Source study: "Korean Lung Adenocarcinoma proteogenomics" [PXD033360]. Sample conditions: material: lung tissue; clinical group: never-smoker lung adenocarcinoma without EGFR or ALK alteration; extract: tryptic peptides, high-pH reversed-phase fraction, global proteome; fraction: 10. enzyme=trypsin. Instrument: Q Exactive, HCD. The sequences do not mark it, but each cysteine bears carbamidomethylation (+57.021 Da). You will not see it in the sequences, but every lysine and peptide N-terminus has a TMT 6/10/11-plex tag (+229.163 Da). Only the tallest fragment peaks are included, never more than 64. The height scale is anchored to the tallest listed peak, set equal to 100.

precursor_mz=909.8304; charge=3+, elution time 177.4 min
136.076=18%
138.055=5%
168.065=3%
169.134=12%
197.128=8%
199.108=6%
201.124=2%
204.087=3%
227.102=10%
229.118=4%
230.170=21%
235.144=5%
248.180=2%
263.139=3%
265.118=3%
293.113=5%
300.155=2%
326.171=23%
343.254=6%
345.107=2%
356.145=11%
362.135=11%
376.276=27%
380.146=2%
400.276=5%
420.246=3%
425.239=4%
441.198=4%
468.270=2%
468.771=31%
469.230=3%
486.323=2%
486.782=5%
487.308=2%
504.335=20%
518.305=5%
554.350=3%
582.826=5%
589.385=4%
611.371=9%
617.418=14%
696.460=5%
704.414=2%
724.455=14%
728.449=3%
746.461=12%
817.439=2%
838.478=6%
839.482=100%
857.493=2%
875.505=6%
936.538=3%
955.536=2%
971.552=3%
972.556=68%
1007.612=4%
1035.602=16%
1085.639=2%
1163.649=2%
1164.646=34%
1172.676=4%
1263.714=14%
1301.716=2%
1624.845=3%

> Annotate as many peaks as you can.
376.276 y1+ +K
504.335 y2+ +Q
617.418 y3+ +L
746.461 y4+ +E
875.505 y5+ +E
972.556 y6+ +P
486.782 y6++
1085.639 y7+ +L
1172.676 y8+ +S
1301.716 y9+ +E
343.254 b1+ +L
400.276 b2+ +G
554.350 b4+ +PG
611.371 b5+ +G
724.455 b6+ +L
839.482 b7+ +D
936.538 b8+ +P
1035.602 b9+ +V
1164.646 b10+ +E
1263.714 b11+ +V
486.323 y2-H2O+
487.308 y2-NH3+
728.449 y4-H2O+
857.493 y5-H2O+
955.536 y6-NH3+
1624.845 b14-H2O+
696.460 a6+
1007.612 a9+
169.134 internal-PV-CO
197.128 internal-PV
199.108 internal-PE-CO
201.124 internal-SL
227.102 internal-PE
229.118 internal-LD
235.144 internal-VY-CO
263.139 internal-VY
265.118 internal-YE-CO
293.113 internal-YE
326.171 internal-LDP
356.145 internal-PEE
362.135 internal-YES-H2O
380.146 internal-YES
425.239 internal-LDPV
441.198 internal-DPVE
469.230 internal-LPEE
136.076 immonium Y
230.170 tag ion

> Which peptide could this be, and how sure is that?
{"LGPGGLDPVEVYESLPEELQK": "99%"}

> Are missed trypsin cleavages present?
Zero.